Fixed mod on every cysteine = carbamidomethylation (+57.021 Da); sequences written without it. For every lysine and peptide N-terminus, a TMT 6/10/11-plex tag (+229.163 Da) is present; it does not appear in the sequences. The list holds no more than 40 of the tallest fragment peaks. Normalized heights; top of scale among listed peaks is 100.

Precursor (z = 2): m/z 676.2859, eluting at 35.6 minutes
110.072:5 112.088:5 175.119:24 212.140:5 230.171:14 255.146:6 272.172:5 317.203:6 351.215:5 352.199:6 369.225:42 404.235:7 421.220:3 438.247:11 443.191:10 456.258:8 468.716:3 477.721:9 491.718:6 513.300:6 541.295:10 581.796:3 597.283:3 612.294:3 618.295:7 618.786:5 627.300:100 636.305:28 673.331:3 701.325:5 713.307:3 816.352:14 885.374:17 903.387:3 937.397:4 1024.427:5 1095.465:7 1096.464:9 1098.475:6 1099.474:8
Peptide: SSHCDS(ph)PPR [99%]
Mods: phosphorylation on S6
Molecular formula: C48[13C]4H84N16[15N]O21PS
Mass error: -1.3 ppm
Bonds covered: 8 of 8
Protein match: BCL2/adenovirus E1B 19 kDa protein-interacting protein 3 (Bnip3, O55003)
Species: Mus musculus
Fragment annotation: parent-H3PO4^2 at 627.300 | y3 at 369.225 | y1 at 175.119 | b6-H3PO4 at 885.374 | b5 at 816.352 | intact tag at 230.171 | y4-H3PO4 at 438.247 | b6-H3PO4^2 at 443.191 | b3 at 541.295 | b2 at 404.235 | y2-NH3 at 255.146 | b7-H3PO4^2 at 491.718 | y3-NH3 at 352.199 | a3 at 513.300 | b1 at 317.203 | imm. H at 110.072 | b4 at 701.325 | y2 at 272.172 | y3-H2O at 351.215 | imm. R-NH3 at 112.088 | y8-H3PO4 at 937.397 | a4 at 673.331 | y6-H3PO4 at 713.307

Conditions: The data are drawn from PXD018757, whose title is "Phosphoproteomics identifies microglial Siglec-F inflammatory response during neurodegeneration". Material from Mus musculus was analysed. Sample conditions: method: TMT labelled, phosphopeptide enrichment, LC-MS/MS. Protein cleavage by trypsin. Peptide fragmentation: HCD.